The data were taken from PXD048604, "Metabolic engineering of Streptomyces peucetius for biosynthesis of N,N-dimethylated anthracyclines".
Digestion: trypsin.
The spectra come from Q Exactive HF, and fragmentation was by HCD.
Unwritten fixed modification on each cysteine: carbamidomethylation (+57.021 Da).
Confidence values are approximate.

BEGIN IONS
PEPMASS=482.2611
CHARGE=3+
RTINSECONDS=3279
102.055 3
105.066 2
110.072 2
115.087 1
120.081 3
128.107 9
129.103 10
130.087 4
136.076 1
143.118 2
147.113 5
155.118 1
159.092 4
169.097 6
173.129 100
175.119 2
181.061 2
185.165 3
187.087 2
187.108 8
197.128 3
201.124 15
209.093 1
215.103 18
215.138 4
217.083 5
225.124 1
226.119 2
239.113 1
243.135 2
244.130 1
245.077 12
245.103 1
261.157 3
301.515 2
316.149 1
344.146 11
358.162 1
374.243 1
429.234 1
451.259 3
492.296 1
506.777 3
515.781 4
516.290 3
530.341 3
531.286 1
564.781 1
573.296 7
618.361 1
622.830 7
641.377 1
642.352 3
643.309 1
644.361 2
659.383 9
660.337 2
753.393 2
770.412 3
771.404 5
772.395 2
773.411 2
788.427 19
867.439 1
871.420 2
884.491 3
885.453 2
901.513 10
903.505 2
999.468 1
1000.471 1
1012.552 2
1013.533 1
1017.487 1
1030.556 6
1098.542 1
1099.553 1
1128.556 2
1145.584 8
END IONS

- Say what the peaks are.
  147.113 (y1); 261.157 (y2); 374.243 (y3); 530.341 (y4); 659.383 (y5); 788.427 (y6); 901.513 (y7); 451.259 (y7(2+)); 1030.556 (y8); 515.781 (y8(2+)); 1145.584 (y9); 573.296 (y9(2+)); 622.830 (y10(2+)); 201.124 (b2); 129.103 (y1-H2O); 130.087 (y1-NH3); 244.130 (y2-NH3); 641.377 (y5-H2O); 770.412 (y6-H2O); 771.404 (y6-NH3); 884.491 (y7-NH3); 1012.552 (y8-H2O); 1013.533 (y8-NH3); 506.777 (y8-H2O(2+)); 1128.556 (y9-NH3); 564.781 (y9-NH3(2+)); 173.129 (a2); 187.108 (int(VD-CO)); 215.103 (int(VD)); 215.138 (int(EI-CO)); 217.083 (int(DE-CO)); 225.124 (int(EI-H2O)); 243.135 (int(EI)); 245.077 (int(DE)); 344.146 (int(VDE)); 358.162 (int(DEI)); 102.055 (E immonium)

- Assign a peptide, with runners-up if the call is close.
  SIVDEIEERLNK
Match probability: 99%

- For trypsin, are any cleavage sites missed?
  The count is 1, after R9.

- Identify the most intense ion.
  m/z 173.129 corresponds to a2, i.e. the first 2 residues (SI), charge 1+, minus CO.